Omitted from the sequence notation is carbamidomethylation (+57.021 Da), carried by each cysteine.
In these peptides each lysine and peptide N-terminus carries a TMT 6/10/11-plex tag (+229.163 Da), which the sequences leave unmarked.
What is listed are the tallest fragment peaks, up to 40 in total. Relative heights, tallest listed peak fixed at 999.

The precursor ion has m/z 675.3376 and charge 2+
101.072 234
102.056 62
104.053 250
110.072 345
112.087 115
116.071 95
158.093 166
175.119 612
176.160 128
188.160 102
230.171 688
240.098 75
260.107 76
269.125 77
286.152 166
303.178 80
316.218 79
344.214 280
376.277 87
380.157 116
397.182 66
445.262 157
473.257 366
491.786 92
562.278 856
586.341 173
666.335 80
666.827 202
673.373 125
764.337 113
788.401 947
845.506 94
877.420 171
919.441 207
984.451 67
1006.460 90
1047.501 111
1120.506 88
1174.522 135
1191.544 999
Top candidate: NELSDMQQR
Confidence: 99%
PTMs: only the fixed ones
Theoretical neutral mass: 1348.6608 Da
Bond coverage: 8 of 8
Protein: Multifunctional fusion protein (SNAP25, I3IYC0)
Residues: 9-17
Taxon: Oreochromis niloticus
Measured neutral mass: 1348.661 Da
Residues whose order the peaks leave open: none
Assignments: 788.401 [b5], 562.278 [y4], 230.171 [cleaved tag], 175.119 [y1], 473.257 [b2], 344.214 [b1], 104.053 [M immonium], 101.072 [Q immonium], 919.441 [b6], 666.827 [precursor-NH3++], 586.341 [b3], 877.420 [y7], 286.152 [y2-NH3], 158.093 [y1-NH3], 445.262 [a2], 673.373 [b4], 112.087 [R-NH3 immonium], 764.337 [y6], 1047.501 [b7], 1006.460 [y8], 303.178 [y2], 666.335 [precursor-H2O++], 316.218 [a1], 260.107 [MQ internal], 102.056 [E immonium]

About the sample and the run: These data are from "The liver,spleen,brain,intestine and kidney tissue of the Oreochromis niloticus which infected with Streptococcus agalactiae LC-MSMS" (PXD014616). The sample material stems from Oreochromis niloticus niloticus. Tissue lysis in urea/SDS, reduction, alkylation, trypsin digestion, TMT labelling, pooling, high-pH reversed-phase fractionation, then nanoLC C18 with Q Exactive MS/MS (m/z 350-1300). Experimental condition: fraction: 5. The digestion used trypsin. Which instrument and fragmentation? Q Exactive and HCD.